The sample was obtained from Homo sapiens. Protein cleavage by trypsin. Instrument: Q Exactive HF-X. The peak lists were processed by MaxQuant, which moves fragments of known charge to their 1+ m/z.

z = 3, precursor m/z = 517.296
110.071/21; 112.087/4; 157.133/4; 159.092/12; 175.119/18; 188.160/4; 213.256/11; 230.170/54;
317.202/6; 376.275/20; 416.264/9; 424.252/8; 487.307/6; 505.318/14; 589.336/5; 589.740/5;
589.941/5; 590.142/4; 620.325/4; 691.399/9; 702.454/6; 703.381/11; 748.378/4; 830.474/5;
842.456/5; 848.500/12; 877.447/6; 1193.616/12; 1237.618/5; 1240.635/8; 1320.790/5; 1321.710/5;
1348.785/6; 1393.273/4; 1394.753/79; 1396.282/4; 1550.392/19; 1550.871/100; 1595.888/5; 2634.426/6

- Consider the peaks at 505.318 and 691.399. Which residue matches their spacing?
  Gap: 186.081 | Match: tryptophan (W) | Residue mass: 186.079

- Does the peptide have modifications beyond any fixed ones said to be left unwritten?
  Yes, it bears a TMT 6/10/11-plex tag on the N-terminus and a TMT 6/10/11-plex tag on K9.

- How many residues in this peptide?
  The peptide is 9 residues long.

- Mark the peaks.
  {"376.275": "y1", "505.318": "y2", "691.399": "y3", "424.252": "y4++", "317.202": "b1", "703.381": "b5", "487.307": "y2-H2O", "830.474": "y4-NH3", "842.456": "b6-NH3", "112.087": "immonium R-NH3", "159.092": "immonium W", "230.170": "whole tag"}

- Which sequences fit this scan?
  [+229.1629]-SVTADRWEK[+229.1629]
Match confidence: 99%

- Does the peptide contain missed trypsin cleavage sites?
  1 in total, after R6.

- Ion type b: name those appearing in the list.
  b1 and b5.